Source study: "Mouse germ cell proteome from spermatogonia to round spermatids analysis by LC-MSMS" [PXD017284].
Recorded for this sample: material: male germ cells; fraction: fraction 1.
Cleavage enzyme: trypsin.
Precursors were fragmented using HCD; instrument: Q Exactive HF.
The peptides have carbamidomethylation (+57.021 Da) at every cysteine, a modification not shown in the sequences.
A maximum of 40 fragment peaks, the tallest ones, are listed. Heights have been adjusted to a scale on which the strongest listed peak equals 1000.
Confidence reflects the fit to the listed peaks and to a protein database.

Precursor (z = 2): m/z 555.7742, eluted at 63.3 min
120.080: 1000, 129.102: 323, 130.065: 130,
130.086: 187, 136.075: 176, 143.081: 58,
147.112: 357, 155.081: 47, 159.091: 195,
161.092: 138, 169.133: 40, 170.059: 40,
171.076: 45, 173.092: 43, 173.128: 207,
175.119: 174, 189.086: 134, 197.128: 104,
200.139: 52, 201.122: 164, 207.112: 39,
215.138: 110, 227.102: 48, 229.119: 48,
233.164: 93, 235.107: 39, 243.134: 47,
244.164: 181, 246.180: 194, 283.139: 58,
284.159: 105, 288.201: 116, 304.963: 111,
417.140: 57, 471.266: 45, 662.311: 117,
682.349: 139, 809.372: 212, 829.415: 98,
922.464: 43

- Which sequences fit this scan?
  - TSIFWN(+0.98)DVK (confidence 95%)

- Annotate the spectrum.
  120.08 = immonium F, 129.10 = y1-H2O, 130.09 = y1-NH3, 147.11 = y1, 159.09 = immonium W, 161.09 = a2, 171.08 = b2-H2O, 173.13 = int SI-CO, 189.09 = b2, 201.12 = int SI, 246.18 = y2, 284.16 = b3-H2O, 417.14 = int WN(+0.98)D, 662.31 = y5, 809.37 = y6, 922.46 = y7

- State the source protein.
  Eukaryotic translation initiation factor 3 subunit B (Eif3b, Q8JZQ9), residues 305 to 313.

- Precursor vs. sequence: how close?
  Error -4.9 ppm vs. calculated m/z 555.7769.

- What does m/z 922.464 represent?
  The annotation at m/z 922.464 is y7, which stands for the last 7 residues (IFWNDVK), charge 1+.